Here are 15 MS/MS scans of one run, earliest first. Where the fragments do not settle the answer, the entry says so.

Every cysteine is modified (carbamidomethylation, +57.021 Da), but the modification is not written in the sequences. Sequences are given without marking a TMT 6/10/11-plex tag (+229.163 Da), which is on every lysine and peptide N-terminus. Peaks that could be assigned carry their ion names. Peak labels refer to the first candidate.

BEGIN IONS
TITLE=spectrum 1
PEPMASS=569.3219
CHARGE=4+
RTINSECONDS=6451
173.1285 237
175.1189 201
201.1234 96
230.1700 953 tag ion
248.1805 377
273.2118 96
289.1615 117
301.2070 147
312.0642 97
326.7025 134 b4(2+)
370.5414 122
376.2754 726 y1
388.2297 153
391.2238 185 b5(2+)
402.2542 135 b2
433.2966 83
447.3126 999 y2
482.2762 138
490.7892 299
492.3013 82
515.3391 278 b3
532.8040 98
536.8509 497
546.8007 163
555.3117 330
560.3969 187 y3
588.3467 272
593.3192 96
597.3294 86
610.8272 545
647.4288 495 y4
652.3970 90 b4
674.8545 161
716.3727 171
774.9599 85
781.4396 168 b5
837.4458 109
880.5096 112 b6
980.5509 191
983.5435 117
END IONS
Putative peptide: TAIHEVM[+15.9949]EQQTISIAK as its M+1 isotope [0.98]
Molecular formula: C93[13C]8H171N23[15N]2O31S; Bonds covered: 9 of 15; Protein: DNA replication licensing factor MCM7 (MCM7, P33993); Location: 456-471; Protein's organism: Homo sapiens

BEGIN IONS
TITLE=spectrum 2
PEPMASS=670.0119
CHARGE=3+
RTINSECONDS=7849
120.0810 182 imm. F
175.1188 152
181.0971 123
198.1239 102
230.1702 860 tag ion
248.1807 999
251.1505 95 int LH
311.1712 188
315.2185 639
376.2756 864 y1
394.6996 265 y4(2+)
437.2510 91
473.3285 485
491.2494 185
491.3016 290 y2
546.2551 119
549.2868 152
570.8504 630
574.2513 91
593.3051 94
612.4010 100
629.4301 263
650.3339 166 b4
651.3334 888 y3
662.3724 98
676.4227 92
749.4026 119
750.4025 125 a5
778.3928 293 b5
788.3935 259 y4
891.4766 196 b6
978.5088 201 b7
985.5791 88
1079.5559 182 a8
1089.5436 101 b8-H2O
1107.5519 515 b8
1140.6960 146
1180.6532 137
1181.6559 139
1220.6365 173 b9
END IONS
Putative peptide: GT[+27.9949]FSQLSELHCDK [0.45] / GTFS[+27.9949]QLSELHCDK [0.45]
Localization is not certain.
Protein: Hemoglobin subunit delta (HBD, P02042); Location: 84-96; Protein's organism: Homo sapiens

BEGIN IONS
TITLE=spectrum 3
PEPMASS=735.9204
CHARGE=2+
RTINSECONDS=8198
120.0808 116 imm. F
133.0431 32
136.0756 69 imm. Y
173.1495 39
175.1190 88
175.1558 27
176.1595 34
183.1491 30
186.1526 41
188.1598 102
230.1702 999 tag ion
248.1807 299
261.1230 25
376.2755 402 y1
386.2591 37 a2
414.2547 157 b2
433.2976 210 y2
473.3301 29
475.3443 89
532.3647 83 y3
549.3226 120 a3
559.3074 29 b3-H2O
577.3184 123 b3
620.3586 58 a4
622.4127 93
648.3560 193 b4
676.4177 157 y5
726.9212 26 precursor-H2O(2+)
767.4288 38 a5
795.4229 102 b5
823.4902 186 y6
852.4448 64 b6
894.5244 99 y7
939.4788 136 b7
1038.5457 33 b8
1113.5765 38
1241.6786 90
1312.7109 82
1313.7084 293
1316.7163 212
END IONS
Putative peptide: PSYAFGSVGK [0.99]
Molecular formula: C63[13C]8H109N13[15N]2O18; Bonds covered: 8 of 9; Protein: Peptidyl-prolyl cis-trans isomerase FKBP4 (FKBP4, Q02790); Location: 223-232; Protein's organism: Homo sapiens

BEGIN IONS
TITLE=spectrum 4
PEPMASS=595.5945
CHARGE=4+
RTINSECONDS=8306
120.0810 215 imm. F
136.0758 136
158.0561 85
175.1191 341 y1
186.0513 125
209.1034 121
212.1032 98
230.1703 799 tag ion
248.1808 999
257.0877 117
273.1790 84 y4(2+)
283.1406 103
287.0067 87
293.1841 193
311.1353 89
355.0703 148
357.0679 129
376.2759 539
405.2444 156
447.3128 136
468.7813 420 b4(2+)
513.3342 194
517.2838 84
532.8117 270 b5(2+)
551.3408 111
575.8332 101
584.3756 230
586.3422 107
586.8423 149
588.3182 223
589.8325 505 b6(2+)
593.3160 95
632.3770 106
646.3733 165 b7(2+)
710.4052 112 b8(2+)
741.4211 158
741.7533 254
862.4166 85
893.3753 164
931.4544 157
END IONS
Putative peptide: FKSDQNLQTALELTRR as its M+1 isotope [0.90]
Molecular formula: C98[13C]8H178N28[15N]2O31; Bonds covered: 7 of 15; Protein: Importin-7 (IPO7, O95373); Location: 488-503; Protein's organism: Homo sapiens

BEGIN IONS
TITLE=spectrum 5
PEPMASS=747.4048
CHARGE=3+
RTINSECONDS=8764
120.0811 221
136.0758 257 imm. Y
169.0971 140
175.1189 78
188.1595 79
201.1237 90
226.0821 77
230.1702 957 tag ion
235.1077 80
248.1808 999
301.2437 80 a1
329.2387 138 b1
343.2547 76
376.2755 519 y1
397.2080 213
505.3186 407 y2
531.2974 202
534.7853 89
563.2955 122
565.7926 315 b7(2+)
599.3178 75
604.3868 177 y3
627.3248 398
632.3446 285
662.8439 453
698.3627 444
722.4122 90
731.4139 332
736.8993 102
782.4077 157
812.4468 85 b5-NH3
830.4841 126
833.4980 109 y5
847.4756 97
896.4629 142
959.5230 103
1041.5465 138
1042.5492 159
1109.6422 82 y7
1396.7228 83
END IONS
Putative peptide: VENTRWDYLTQVEK as its M+1 isotope [0.75]

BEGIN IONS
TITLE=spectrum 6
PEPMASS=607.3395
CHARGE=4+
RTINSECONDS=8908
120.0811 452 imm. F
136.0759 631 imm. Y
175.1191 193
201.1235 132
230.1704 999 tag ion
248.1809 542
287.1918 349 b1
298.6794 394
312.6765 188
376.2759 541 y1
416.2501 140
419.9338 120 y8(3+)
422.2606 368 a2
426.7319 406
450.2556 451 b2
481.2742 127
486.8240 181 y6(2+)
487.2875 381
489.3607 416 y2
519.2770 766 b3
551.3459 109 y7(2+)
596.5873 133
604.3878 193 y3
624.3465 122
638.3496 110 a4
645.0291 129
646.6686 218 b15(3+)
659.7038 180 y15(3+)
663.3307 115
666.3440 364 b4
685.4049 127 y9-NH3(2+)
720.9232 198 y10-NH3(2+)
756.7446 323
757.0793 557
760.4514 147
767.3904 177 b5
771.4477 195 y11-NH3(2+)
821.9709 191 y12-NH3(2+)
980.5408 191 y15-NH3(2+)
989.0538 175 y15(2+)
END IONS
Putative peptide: GYS[-18.0106]FTTTAEREIVRDIK [0.85]
Molecular formula: C103[13C]8H178N26[15N]2O32; Bonds covered: 11 of 16

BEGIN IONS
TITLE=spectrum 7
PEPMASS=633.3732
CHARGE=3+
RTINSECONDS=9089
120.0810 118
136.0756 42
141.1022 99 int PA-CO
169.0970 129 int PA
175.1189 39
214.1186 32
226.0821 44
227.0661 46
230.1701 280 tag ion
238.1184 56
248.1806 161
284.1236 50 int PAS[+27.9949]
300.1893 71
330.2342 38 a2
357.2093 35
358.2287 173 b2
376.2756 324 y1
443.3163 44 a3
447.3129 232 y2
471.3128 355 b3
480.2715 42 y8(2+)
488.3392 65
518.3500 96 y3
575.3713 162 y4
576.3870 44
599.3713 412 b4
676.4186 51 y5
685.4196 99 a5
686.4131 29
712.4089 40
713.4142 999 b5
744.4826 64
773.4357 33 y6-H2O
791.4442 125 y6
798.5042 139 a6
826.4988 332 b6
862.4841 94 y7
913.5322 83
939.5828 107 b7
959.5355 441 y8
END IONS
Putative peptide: GALQNIIPAS[+27.9949]TGAAK [0.85] / GALQNIIPAST[+27.9949]GAAK [0.05]
Localization is not certain.
Molecular formula: C78[13C]8H146N20[15N]2O25; Bonds covered: 13 of 14; Protein: Glyceraldehyde-3-phosphate dehydrogenase (GAPDH, P04406); Location: 201-215; Protein's organism: Homo sapiens

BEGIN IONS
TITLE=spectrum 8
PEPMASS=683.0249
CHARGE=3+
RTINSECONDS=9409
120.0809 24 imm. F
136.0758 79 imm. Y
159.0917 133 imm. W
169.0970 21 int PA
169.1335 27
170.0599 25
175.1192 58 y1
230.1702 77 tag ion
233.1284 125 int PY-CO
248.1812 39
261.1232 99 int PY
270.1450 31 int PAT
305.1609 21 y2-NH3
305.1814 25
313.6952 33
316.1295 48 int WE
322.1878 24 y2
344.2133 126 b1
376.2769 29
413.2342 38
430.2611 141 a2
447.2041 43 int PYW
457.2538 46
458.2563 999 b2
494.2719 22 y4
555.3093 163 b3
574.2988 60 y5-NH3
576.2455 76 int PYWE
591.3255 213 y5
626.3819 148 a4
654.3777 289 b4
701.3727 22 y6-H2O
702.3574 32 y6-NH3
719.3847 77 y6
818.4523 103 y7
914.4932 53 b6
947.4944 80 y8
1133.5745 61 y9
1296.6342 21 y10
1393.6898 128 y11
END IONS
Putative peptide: NNPVPYWEVQPATFR [0.99]
Molecular formula: C93[13C]4H140N23[15N]O25; Bonds covered: 13 of 14; Protein: Biglycan (BGN, P21810); Location: 339-353; Protein's organism: Homo sapiens

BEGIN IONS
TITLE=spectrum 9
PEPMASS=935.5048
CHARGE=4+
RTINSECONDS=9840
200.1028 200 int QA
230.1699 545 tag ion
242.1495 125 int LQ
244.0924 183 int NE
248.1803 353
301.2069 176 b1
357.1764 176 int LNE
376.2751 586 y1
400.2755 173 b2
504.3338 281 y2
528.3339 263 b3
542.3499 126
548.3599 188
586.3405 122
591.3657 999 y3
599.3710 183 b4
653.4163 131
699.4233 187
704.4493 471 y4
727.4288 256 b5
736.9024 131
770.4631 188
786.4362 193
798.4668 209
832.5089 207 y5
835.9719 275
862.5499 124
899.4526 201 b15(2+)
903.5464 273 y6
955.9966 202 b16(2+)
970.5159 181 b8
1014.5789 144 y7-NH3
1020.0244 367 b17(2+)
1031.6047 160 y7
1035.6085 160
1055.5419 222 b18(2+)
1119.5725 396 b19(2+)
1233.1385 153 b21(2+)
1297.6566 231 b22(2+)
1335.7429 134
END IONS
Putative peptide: AVQAQGGESQQEAQRLQAQLNELQAQLSQK as its M+1 isotope [0.99]
Molecular formula: C151[13C]8H267N47[15N]2O54; Bonds covered: 20 of 29; Protein: Nuclear mitotic apparatus protein 1 (NUMA1, Q14980); Location: 1574-1603; Protein's organism: Homo sapiens

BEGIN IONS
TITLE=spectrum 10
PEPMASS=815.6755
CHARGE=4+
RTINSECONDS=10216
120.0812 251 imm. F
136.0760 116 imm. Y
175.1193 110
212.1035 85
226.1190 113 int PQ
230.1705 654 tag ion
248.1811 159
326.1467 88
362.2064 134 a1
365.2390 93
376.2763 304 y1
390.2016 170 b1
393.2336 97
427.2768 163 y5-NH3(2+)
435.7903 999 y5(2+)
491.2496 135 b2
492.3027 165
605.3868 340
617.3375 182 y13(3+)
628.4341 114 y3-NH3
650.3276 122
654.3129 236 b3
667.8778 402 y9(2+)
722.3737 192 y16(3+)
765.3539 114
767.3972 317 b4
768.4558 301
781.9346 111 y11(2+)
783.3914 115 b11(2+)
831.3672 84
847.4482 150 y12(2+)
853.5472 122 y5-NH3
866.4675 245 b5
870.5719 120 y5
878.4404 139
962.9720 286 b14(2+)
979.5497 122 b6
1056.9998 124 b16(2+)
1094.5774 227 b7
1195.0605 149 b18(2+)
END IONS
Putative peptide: CTYLVLDEADRMLDMGFEPQIRK as its M+1 isotope [0.99]
Molecular formula: C137[13C]8H234N34[15N]2O42S3; Bonds covered: 14 of 22; Protein: Probable ATP-dependent RNA helicase DDX17 (DDX17, Q92841); Location: 319-341; Protein's organism: Homo sapiens

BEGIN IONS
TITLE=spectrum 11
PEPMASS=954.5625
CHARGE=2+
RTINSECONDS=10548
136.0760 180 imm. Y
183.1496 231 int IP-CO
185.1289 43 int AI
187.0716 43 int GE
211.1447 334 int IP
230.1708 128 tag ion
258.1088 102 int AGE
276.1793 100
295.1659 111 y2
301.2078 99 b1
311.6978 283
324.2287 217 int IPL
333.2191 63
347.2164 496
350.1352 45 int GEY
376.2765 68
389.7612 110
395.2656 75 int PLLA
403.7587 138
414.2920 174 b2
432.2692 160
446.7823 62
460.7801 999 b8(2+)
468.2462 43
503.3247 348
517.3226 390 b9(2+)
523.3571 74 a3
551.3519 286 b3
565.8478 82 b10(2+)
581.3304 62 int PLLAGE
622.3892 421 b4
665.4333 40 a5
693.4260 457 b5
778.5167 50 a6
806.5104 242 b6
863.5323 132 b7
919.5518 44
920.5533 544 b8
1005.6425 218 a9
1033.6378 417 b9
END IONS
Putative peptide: ALHAAIGGIPLLAGEYI [0.99]
Molecular formula: C87[13C]4H147N20[15N]O23; Bonds covered: 11 of 16; Protein: Napsin-A (NAPSA, O96009); Location: 298-314; Protein's organism: Homo sapiens

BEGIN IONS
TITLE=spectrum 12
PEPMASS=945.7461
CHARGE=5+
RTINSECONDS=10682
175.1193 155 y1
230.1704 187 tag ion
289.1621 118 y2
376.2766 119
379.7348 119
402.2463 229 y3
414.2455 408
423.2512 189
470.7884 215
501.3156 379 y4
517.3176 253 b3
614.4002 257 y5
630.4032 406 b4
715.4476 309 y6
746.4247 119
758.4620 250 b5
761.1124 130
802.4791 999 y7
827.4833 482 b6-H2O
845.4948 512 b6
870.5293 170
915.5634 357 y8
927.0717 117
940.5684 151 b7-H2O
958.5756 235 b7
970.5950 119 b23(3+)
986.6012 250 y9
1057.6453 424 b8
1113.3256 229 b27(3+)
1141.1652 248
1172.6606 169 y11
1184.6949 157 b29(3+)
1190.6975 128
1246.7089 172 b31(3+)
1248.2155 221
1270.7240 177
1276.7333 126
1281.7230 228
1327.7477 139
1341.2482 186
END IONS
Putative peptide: ISSIQSIVPALEIANAHRKPLVIIAEDVDGEALSTLVLNR as its M+1 isotope [0.50] / ISSIQSIVPALEIAN[+0.9840]AHRKPLVIIAEDVDGEALSTLVLNR [0.35]
The extra dalton could be deamidation or an isotope peak.
Protein: 60 kDa heat shock protein, mitochondrial (HSPD1, P10809); Location: 251-290; Protein's organism: Homo sapiens

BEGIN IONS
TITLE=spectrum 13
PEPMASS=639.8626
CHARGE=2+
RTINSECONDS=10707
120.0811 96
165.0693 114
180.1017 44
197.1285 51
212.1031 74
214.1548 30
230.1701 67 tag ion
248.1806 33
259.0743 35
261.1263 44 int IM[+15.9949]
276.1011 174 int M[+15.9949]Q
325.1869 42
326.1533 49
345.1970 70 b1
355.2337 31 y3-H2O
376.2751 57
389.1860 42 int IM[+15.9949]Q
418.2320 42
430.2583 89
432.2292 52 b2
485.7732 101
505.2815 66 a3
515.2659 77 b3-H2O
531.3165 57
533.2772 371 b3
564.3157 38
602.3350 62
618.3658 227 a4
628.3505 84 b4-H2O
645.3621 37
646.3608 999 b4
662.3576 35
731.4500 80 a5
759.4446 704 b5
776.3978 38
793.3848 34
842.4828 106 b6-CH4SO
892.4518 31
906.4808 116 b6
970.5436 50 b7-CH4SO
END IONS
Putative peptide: DSTLIM[+15.9949]QLL [0.99]
Molecular formula: C53[13C]4H100N11[15N]O18S; Bonds covered: 6 of 8

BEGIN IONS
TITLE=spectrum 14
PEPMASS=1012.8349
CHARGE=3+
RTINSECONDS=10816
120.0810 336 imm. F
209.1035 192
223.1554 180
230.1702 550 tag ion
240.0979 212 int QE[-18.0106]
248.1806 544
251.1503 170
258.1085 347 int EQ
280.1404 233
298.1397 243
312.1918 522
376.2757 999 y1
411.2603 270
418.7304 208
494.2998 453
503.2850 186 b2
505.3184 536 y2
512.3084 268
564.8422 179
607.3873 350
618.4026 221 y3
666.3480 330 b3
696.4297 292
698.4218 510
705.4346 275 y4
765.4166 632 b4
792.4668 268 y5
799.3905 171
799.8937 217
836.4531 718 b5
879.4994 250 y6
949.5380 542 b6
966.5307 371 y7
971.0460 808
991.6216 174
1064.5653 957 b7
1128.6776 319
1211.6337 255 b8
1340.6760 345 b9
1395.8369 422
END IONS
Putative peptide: LCYVALDFEQE[-18.0106]MAM[+15.9949]AASSSSLEK [0.25] / LCYVALDFEQEMAM[+15.9949]AAS[-18.0106]SSSLEK [0.05]
Localization is not certain.

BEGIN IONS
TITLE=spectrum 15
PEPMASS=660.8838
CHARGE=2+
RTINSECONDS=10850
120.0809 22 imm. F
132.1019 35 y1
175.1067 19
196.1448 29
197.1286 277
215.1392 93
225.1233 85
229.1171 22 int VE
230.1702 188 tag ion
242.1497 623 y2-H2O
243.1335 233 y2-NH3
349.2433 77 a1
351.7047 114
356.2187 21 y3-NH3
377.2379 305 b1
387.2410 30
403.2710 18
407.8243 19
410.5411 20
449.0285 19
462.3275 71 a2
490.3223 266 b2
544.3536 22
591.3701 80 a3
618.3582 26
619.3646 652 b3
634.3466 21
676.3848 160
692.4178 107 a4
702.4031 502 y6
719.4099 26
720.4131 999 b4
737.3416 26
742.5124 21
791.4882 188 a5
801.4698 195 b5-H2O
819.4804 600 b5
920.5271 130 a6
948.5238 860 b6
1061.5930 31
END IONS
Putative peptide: FLETVELQI [0.99]
Molecular formula: C59[13C]4H102N11[15N]O18; Bonds covered: 7 of 8; Protein: Large ribosomal subunit protein uL1 (RPL10A, P62906); Location: 28-36; Protein's organism: Homo sapiens

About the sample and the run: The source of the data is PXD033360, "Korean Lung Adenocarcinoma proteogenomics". The analysed material came from Homo sapiens. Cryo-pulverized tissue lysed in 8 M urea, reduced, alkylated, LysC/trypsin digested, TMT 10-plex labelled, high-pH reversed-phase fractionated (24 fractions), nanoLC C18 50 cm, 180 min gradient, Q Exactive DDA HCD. Sample conditions: material: lung tissue; clinical group: never-smoker lung adenocarcinoma without EGFR or ALK alteration; extract: tryptic peptides, high-pH reversed-phase fraction, global proteome; fraction: 20. The peptides result from digestion with trypsin. Mass spectrometer: Q Exactive. Fragmentation method: HCD.